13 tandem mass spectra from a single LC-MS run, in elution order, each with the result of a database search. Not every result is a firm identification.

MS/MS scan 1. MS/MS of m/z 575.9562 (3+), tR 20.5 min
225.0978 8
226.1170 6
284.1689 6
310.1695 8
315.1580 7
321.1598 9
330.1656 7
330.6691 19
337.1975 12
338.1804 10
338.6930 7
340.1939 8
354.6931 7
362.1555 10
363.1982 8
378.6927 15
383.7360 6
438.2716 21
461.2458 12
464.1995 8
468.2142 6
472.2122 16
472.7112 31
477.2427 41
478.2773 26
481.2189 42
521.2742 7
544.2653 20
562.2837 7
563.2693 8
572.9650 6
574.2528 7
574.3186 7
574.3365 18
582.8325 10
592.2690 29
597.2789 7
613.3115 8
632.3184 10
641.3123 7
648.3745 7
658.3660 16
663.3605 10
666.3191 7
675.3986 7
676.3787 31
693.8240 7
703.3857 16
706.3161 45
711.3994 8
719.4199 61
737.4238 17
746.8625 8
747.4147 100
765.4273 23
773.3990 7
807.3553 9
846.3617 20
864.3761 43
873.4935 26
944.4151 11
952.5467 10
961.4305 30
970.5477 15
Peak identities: 363.1982 = y3, 477.2427 = y4, 592.2690 = y5, 706.3161 = y6, 807.3553 = y7, 864.3761 = y8, 961.4305 = y9, 481.2189 = y9 2+, 765.4273 = b7, 574.2528 = y5-H2O, 846.3617 = y8-H2O, 944.4151 = y9-NH3, 472.2122 = y9-H2O 2+, 472.7112 = y9-NH3 2+, 478.2773 = b4-H2O, 676.3787 = b6-H2O, 338.6930 = b6-H2O 2+, 747.4147 = b7-H2O, 226.1170 = APG internal
ID: EPIRPTAPGTNDNTSR
Confidence: 90%
Runners-up: nothing close
Calculated monoisotopic mass: 1724.8442 Da
Bond coverage: 7 of 15
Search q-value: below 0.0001
Precursor neutral mass: 1724.847 Da
Order not fixed by the main ion series: E1-A7, T14-R16

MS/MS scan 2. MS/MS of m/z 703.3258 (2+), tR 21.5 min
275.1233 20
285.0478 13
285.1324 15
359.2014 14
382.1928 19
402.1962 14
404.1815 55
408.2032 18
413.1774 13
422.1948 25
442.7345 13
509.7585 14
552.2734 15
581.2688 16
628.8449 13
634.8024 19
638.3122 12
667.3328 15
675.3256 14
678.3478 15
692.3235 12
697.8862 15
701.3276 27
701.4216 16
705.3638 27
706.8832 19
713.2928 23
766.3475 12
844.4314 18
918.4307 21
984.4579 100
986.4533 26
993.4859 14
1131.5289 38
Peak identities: 984.4579 = y8, 1131.5289 = y9, 634.8024 = y10 2+, 275.1233 = b2, 422.1948 = b3, 404.1815 = b3-H2O
ID: HHFPHIESMDR
Confidence: 90%
Runners-up: nothing close
Calculated monoisotopic mass: 1404.6357 Da
Bond coverage: 3 of 10
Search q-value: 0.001
Precursor neutral mass: 1404.637 Da
Order not fixed by the main ion series: P4-R11

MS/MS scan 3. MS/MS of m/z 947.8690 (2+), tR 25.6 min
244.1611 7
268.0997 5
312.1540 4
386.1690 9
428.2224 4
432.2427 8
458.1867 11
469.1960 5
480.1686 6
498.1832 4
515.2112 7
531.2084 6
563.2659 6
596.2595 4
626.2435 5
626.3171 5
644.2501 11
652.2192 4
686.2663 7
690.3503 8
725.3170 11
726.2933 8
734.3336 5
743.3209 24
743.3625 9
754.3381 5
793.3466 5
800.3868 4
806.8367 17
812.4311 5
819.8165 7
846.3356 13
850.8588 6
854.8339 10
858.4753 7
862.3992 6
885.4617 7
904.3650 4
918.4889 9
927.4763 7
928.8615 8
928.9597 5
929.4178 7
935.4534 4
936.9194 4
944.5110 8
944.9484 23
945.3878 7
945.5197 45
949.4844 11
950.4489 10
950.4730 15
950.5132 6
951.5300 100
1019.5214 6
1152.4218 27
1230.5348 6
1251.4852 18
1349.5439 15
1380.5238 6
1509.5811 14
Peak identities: 563.2659 = y5, 1152.4218 = y10, 1251.4852 = y11, 626.2435 = y11 2+, 1380.5238 = y12, 1509.5811 = y13, 854.8339 = y15 2+, 386.1690 = b4, 515.2112 = b5, 644.2501 = b6, 743.3209 = b7, 904.3650 = y8-H2O, 846.3356 = y15-NH3 2+, 498.1832 = b5-NH3, 725.3170 = b7-H2O, 726.2933 = b7-NH3, 458.1867 = EAQE internal
ID: GEAQEEVDDDEDDDVSK
Confidence: 90%
Runners-up: nothing close
Calculated monoisotopic mass: 1893.7236 Da
Bond coverage: 6 of 16
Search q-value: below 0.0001
Precursor neutral mass: 1893.723 Da
Order not fixed by the main ion series: G1-E2, A3-Q4, D8-D12, D13-K17

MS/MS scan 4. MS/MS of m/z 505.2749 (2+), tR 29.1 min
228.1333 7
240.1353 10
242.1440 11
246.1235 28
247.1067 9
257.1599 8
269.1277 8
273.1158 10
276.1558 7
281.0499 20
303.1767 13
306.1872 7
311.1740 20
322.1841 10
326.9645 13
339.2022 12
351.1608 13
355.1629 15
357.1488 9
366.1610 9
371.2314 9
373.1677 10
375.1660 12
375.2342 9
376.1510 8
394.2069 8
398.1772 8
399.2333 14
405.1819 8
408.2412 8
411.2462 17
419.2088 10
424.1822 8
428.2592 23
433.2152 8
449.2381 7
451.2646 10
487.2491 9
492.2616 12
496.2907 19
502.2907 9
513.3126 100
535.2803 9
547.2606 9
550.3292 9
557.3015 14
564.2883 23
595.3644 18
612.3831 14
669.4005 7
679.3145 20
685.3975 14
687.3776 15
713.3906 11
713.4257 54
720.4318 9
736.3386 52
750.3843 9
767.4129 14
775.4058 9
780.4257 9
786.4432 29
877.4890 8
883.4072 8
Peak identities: 411.2462 = y3, 595.3644 = y5, 767.4129 = y7, 750.3843 = y7-NH3
ID: ELGDALVHR
Confidence: 90%
Runners-up: nothing close
Calculated monoisotopic mass: 1008.5352 Da
Bond coverage: 3 of 8
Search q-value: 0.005
Precursor neutral mass: 1008.535 Da
Order not fixed by the main ion series: E1-L2, G3-D4, A5-L6, V7-R9
Looks chimeric with: GAFGDNQFR [z=2] - 564.2883 = y4, 679.3145 = y5, 736.3386 = y6, 883.4072 = y7

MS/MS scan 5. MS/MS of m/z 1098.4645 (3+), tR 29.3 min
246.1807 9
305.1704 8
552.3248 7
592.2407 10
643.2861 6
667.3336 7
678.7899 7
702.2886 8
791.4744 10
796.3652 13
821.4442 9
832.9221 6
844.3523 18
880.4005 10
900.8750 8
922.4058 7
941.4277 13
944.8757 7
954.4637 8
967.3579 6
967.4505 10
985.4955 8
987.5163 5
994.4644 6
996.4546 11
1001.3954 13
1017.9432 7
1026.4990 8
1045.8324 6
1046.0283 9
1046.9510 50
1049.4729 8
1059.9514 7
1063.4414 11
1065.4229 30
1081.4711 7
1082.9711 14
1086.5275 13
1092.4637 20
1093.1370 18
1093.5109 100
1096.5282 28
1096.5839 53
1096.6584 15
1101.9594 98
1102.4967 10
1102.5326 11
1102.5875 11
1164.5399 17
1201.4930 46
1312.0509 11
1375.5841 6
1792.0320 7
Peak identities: 246.1807 = y2, 667.3336 = y5, 796.3652 = y6, 996.4546 = y8, 1093.5109 = y9, 1164.5399 = y10, 1046.9510 = y21 2+, 1312.0509 = y29 2+, 1201.4930 = b14, 1001.3954 = b24 2+, 1065.4229 = b25 2+, 922.4058 = b11-CH4SO, 592.2407 = b14-H2O 2+, 1092.4637 = prec-H2O 3+
ID: IGEHM(+15.99)SGGSGGGSAPGGGSEGGSDQAPEAEYEEVK
Confidence: 90%
Runners-up: nothing close
Calculated monoisotopic mass: 3292.3698 Da
Bond coverage: 9 of 34
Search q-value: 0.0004
Precursor neutral mass: 3292.372 Da
Order not fixed by the main ion series: I1-S6, G7-A14, P15-D24, E28-A29, Y31-E33, V34-K35

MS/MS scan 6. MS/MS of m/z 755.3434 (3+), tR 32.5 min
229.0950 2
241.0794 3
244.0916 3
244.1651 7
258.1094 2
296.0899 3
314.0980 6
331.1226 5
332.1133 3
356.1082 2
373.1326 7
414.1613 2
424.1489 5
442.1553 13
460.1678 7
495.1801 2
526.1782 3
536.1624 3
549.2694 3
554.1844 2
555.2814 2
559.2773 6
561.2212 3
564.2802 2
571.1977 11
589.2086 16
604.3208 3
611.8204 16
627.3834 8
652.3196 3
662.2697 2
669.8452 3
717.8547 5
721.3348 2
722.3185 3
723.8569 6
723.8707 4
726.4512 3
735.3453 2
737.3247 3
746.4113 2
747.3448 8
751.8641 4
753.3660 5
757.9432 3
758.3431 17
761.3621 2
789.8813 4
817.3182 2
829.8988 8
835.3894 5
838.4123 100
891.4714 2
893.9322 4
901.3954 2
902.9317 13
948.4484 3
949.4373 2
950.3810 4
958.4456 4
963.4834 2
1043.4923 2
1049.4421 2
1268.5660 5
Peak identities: 627.3834 = y5, 726.4512 = y6, 717.8547 = y12 2+, 789.8813 = y14 2+, 838.4123 = y15 2+, 902.9317 = y16 2+, 332.1133 = b3, 460.1678 = b4, 589.2086 = b5, 652.3196 = y11-NH3 2+, 829.8988 = y15-NH3 2+, 893.9322 = y16-H2O 2+, 958.4456 = y17-NH3 2+, 314.0980 = b3-H2O, 442.1553 = b4-H2O, 571.1977 = b5-H2O, 229.0950 = NN internal, 244.0916 = DQ internal, 258.1094 = QE internal, 331.1226 = SDQ internal, 373.1326 = DQE internal
ID: ESDQEPGSNNNHNDVPEIIR
Confidence: 90%
Runners-up: nothing close
Calculated monoisotopic mass: 2263.0101 Da
Bond coverage: 7 of 19
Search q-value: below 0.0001
Precursor neutral mass: 2263.008 Da
Order not fixed by the main ion series: E1-D3, G7-S8, N9-D14, P16-R20

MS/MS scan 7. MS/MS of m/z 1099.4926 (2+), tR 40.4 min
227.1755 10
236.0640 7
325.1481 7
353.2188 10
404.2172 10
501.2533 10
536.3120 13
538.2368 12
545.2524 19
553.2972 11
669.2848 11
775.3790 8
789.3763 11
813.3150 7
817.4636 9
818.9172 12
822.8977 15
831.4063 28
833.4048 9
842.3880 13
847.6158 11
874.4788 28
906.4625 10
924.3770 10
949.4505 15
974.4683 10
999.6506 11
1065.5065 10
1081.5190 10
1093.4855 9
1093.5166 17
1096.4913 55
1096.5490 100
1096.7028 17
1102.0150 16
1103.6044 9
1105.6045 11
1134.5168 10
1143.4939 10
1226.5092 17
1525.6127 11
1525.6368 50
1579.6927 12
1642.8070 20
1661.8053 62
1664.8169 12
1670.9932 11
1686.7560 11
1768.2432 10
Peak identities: 833.4048 = y6, 1226.5092 = y9, 1525.6368 = y12, 545.2524 = b5
ID: SSELQKPSDYDDEEWEIK
Confidence: 60%
Runners-up: nothing close
Precursor neutral mass: 2196.971 Da

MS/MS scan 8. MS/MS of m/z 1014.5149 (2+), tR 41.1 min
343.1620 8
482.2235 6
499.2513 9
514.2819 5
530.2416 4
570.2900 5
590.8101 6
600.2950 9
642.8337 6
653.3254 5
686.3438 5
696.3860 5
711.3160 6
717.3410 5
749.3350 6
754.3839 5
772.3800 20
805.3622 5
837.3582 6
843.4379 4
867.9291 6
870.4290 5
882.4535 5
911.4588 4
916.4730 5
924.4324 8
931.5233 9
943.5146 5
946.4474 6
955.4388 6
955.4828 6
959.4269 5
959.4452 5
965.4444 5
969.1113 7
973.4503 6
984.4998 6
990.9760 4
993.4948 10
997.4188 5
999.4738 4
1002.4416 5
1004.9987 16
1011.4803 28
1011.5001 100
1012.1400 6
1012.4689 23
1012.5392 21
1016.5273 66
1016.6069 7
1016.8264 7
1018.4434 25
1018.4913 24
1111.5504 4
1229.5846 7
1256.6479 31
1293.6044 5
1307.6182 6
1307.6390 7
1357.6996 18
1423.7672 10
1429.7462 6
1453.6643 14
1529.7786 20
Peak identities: 943.5146 = y8, 1256.6479 = y11, 1357.6996 = y12, 1529.7786 = y14, 843.4379 = y16 2+, 343.1620 = b3, 499.2513 = b5, 600.2950 = b6, 772.3800 = b8, 1012.5392 = y9-H2O, 482.2235 = b5-NH3, 653.3254 = b7-H2O, 754.3839 = b8-H2O
ID: DQVGVTATPESQQQIELGK
Confidence: 90%
Runners-up: nothing close
Calculated monoisotopic mass: 2027.0171 Da
Bond coverage: 6 of 18
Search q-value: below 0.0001
Precursor neutral mass: 2027.015 Da
Order not fixed by the main ion series: D1-V3, G4-V5, P9-S11, Q12-K19

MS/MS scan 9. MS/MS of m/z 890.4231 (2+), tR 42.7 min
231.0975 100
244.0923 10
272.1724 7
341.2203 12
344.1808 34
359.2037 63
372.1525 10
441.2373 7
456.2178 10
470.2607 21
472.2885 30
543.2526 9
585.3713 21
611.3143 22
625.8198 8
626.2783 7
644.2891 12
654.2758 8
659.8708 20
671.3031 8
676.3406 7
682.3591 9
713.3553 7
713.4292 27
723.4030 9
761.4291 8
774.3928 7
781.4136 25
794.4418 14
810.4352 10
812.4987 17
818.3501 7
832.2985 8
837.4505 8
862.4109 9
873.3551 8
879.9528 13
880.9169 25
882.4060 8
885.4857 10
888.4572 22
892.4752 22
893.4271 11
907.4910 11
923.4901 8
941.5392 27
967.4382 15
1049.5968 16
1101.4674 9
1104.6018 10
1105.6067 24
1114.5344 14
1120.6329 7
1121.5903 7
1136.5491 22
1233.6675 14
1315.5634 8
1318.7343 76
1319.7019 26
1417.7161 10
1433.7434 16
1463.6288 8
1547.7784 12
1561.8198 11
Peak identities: 907.4910 = y8, 1136.5491 = y10, 682.3591 = y12 2+, 644.2891 = b6, 873.3551 = b8, 1101.4674 = b10, 1463.6288 = b13, 626.2783 = b6-H2O
ID: GEDDKVNDLDSQFLGK
Confidence: 90%
Runners-up: nothing close
Calculated monoisotopic mass: 1778.8323 Da
Bond coverage: 5 of 15
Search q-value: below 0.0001
Precursor neutral mass: 1778.832 Da
Order not fixed by the main ion series: G1-D4, K5-V6, N7-D8, L9-D10, S11-F13, L14-K16

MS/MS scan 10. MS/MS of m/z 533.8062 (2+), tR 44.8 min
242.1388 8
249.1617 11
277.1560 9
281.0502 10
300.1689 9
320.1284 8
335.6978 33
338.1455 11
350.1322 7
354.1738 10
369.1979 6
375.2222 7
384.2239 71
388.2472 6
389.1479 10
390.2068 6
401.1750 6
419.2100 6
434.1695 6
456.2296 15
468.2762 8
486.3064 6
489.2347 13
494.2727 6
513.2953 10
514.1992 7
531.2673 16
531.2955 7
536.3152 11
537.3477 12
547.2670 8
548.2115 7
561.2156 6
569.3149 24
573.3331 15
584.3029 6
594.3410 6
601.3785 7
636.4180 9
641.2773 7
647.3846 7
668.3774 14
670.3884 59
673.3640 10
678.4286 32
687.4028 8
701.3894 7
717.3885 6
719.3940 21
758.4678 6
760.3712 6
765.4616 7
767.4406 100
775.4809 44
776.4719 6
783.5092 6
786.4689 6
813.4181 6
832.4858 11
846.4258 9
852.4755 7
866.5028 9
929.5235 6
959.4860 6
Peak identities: 486.3064 = y4, 573.3331 = y5, 670.3884 = y6, 335.6978 = y6 2+, 767.4406 = y7, 384.2239 = y7 2+, 300.1689 = b2, 494.2727 = b4, 375.2222 = y7-H2O 2+
ID: LWPPSLPTR
Confidence: 99%
Runners-up: nothing close
Calculated monoisotopic mass: 1065.5971 Da
Bond coverage: 4 of 8
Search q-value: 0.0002
Precursor neutral mass: 1065.598 Da
Order not fixed by the main ion series: L1-W2, L6-R9

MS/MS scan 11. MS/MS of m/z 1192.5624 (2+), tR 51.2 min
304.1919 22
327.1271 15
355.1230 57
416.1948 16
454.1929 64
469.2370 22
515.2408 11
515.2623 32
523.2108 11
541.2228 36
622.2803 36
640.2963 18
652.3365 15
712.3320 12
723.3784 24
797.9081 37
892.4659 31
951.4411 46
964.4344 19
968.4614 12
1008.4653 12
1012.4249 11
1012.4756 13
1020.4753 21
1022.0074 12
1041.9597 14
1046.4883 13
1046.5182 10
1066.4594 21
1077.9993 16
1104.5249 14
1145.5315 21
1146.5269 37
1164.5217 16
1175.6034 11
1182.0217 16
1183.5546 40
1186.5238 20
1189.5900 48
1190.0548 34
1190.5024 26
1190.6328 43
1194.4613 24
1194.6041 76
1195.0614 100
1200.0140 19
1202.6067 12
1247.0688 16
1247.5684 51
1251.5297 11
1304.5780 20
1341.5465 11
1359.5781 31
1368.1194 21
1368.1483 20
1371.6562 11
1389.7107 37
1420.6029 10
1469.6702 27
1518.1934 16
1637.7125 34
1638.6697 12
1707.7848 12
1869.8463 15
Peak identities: 652.3365 = y5, 723.3784 = y6, 1389.7107 = y12, 1869.8463 = y16, 416.1948 = b4, 515.2623 = b5, 1183.5546 = prec-H2O 2+
ID: MVQGVYSDDPQAQLEATTQFR
Confidence: 90%
Runners-up: nothing close
Calculated monoisotopic mass: 2383.1114 Da
Bond coverage: 5 of 20
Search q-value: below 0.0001
Precursor neutral mass: 2383.110 Da
Order not fixed by the main ion series: M1-G4, Y6-D9, P10-E15, T17-R21

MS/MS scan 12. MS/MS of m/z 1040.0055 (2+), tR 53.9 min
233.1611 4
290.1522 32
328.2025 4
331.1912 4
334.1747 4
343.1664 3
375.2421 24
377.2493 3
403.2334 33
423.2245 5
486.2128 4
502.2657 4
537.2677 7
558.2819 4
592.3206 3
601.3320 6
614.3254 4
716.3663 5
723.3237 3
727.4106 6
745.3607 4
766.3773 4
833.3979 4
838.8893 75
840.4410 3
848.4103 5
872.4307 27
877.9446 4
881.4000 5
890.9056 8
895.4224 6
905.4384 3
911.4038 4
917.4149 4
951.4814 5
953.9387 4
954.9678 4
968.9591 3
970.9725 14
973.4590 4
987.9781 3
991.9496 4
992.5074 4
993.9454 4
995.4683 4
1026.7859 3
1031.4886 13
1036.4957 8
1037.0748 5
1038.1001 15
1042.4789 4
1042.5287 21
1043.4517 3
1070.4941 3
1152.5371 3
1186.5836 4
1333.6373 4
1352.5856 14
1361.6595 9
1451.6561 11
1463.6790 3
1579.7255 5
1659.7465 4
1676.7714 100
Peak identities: 423.2245 = y3, 537.2677 = y4, 766.3773 = y6, 881.4000 = y7, 1352.5856 = y11, 1451.6561 = y12, 1579.7255 = y13, 1676.7714 = y14, 838.8893 = y14 2+, 895.4224 = y15 2+, 968.9591 = y16 2+, 290.1522 = b3, 403.2334 = b4, 727.4106 = b7, 1659.7465 = y14-NH3, 995.4683 = y17-H2O 2+, 1031.4886 = prec-NH3 2+
ID: AAFIPQVNDELDTQNFEK
Confidence: 99%
Runners-up: nothing close
Calculated monoisotopic mass: 2077.9956 Da
Bond coverage: 10 of 17
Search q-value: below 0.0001
Precursor neutral mass: 2077.996 Da
Order not fixed by the main ion series: N8-L11, T13-Q14, F16-K18

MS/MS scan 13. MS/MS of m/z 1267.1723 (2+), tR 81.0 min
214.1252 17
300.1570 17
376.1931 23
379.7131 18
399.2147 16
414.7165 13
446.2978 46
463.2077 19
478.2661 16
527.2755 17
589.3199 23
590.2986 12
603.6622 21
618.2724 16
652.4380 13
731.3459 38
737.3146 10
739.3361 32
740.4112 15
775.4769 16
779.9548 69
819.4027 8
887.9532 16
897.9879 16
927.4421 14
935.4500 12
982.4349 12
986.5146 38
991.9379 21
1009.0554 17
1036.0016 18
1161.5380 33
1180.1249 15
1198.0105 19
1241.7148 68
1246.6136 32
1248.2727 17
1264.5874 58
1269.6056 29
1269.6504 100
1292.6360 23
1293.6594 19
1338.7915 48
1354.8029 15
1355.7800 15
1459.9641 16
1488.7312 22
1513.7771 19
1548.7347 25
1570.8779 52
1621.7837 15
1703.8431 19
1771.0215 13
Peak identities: 446.2978 = y4, 1241.7148 = y12, 1354.8029 = y13, 1570.8779 = y15, 1292.6360 = b12, 1161.5380 = b11-H2O
ID: SLDVSFNSISELPEQIGSAISLVK
Confidence: 60%
Runners-up: nothing close
Precursor neutral mass: 2532.330 Da

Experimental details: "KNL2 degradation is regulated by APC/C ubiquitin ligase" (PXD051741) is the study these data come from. The sample comes from Arabidopsis thaliana. Conditions of this sample: extract: IgG bead affinity purification, in-gel tryptic digest. The proteins underwent trypsin digestion. MS used: maXis.